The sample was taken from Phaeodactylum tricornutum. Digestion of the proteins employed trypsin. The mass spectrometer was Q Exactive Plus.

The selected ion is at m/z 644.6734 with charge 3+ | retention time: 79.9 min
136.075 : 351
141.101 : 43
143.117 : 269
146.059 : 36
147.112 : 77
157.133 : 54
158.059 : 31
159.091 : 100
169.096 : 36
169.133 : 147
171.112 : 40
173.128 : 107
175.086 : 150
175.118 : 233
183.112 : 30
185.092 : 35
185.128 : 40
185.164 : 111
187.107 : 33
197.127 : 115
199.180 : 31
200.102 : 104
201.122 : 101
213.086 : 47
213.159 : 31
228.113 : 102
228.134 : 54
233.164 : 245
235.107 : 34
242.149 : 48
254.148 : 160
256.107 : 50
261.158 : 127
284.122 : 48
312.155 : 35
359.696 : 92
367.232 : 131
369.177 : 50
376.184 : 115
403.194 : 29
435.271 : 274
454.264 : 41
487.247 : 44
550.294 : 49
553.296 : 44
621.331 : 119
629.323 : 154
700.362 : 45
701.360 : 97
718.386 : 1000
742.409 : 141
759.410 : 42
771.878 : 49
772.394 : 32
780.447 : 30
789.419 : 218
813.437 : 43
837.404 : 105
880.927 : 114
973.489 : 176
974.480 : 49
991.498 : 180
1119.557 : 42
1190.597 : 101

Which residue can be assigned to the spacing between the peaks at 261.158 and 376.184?
The separation is 115.026, consistent with aspartate (D) at residue mass 115.027.

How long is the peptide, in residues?
17 amino acid residues.

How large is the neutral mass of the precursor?
1930.998 Da, the result of (m/z minus 1.00728) times 3.

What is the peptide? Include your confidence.
IFDPVGLAQW(ox)APADFLR
Conf.: 90%

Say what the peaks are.
internal-AP-CO 141.10 | internal-GL-CO 143.12 | internal-LA-CO 157.13 | immonium W 159.09 | internal-AP 169.10 | internal-PV-CO 169.13 | internal-GL 171.11 | y1 175.12 | internal-DP-CO 185.09 | internal-LA 185.13 | internal-PV 197.13 | internal-AQ 200.10 | internal-DP 213.09 | a2 233.16 | internal-GLA 242.15 | internal-PVG 254.15 | b2 261.16 | internal-PAD 284.12 | internal-DPV 312.16 | y6^2 359.70 | internal-PVGL 367.23 | internal-DPVG 369.18 | b3 376.18 | y3 435.27 | y8-H2O^2 487.25 | y4 550.29 | y5 621.33 | b6 629.32 | y6-H2O 700.36 | y6-NH3 701.36 | y6 718.39 | b7 742.41 | y7-NH3 772.39 | y7 789.42 | b8 813.44 | y8-H2O 973.49 | y8-NH3 974.48 | y8 991.50 | y9 1119.56 | y10 1190.60